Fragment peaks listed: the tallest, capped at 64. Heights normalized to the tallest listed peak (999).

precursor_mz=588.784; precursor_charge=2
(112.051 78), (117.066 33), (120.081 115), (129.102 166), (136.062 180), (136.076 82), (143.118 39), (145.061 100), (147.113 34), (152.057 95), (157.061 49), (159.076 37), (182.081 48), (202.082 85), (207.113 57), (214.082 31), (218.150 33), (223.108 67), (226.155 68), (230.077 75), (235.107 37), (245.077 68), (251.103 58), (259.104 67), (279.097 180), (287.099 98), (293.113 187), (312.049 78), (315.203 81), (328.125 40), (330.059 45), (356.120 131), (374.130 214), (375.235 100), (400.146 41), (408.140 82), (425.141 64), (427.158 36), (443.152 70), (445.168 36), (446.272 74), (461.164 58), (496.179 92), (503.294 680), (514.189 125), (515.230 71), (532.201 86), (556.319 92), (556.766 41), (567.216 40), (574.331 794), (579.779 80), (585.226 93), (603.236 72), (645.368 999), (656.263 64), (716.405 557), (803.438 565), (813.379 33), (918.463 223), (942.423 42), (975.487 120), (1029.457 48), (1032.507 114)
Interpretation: SGGGDSAAAGASRL
Reliability: almost certain
Molecular formula: C45H77N17O20; Theoretical neutral mass: 1175.5531 Da; Cleavages seen: 10 of 13; Observed mass: 1175.553 Da
Labelled peaks:
* 117.066 = a2
* 145.061 = b2
* 159.076 = int(SA)
* 202.082 = b3
* 230.077 = int(GGD)
* 259.104 = b4
* 287.099 = int(GGGD)
* 356.120 = b5-H2O
* 374.130 = b5
* 375.235 = y3
* 443.152 = b6-H2O
* 446.272 = y4
* 461.164 = b6
* 503.294 = y5
* 514.189 = b7-H2O
* 532.201 = b7
* 556.319 = y6-H2O
* 574.331 = y6
* 579.779 = prec-H2O(2+)
* 585.226 = b8-H2O
* 603.236 = b8
* 645.368 = y7
* 656.263 = b9-H2O
* 716.405 = y8
* 803.438 = y9
* 918.463 = y10
* 975.487 = y11
* 1032.507 = y12

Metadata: Derived from Homo sapiens. Sample conditions: extract: HLA-I bound peptides (immunoprecipitation). The samples were not digested with a protease. Measured on Orbitrap Fusion Lumos (HCD).